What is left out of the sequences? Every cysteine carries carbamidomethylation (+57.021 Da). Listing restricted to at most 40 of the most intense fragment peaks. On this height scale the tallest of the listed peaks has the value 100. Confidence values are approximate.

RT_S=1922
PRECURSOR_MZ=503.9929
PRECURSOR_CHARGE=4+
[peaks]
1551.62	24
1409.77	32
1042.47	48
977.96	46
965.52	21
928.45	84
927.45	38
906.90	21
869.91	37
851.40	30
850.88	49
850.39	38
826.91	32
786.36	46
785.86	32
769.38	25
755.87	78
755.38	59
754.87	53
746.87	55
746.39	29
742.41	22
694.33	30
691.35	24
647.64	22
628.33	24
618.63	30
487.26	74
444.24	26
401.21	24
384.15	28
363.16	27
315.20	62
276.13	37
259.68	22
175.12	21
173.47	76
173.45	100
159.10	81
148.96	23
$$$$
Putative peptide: GSNSDSPPGHPAPAPSPERR 0.90
Mods: none
Chemical formula: C83H129N29O30
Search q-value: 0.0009
Observed mass: 2011.942 Da
Labelled peaks: z1 = 159.10; z2 = 315.20; c18 2+ iso1 = 850.88; c17 2+ iso1 = 786.36; c18 2+ = 850.39; c3 = 276.13; c17 2+ = 785.86; c4 = 363.16; z3 = 444.24; z5 = 628.33; y1 = 175.12; z9+H = 965.52

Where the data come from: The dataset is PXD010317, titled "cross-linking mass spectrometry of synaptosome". The sample was prepared from Mus musculus. Sample conditions: run type: fraction series; strain: C57BL/6; material: hippocampus; extract: synaptosome fraction; treatment: DSSO cross-linking; fraction: SCX fraction 17. The peptides result from digestion with trypsin. Instrument: LTQ Orbitrap Elite; fragmentation: ETD.